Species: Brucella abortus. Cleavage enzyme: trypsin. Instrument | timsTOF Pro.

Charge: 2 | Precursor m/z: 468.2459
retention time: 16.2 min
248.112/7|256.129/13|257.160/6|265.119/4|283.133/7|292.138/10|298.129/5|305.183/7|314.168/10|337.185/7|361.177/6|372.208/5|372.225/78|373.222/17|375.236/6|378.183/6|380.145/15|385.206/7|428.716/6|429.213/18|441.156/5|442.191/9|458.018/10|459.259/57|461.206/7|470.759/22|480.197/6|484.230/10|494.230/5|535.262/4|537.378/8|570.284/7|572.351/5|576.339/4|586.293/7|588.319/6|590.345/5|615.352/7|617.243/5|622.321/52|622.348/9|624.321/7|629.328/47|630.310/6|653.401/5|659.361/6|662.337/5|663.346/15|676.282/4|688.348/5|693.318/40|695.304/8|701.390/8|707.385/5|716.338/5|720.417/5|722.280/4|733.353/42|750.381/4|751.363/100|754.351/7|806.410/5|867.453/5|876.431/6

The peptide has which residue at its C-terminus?
Lysine (K).

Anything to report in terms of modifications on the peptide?
No.

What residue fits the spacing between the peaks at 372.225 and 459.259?
Gap 87.034: serine (S), residue mass 87.032.

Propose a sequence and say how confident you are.
1) ALEYSPAGK (confidence 0.99)

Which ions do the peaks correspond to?
y_7 at 751.363, y_4 at 372.225, y_5 at 459.259, y_6 at 622.321, y_7-H2O at 733.353, int. EYS at 380.145, int. SPA at 256.129, b_3 at 314.168, y_3-H2O at 257.160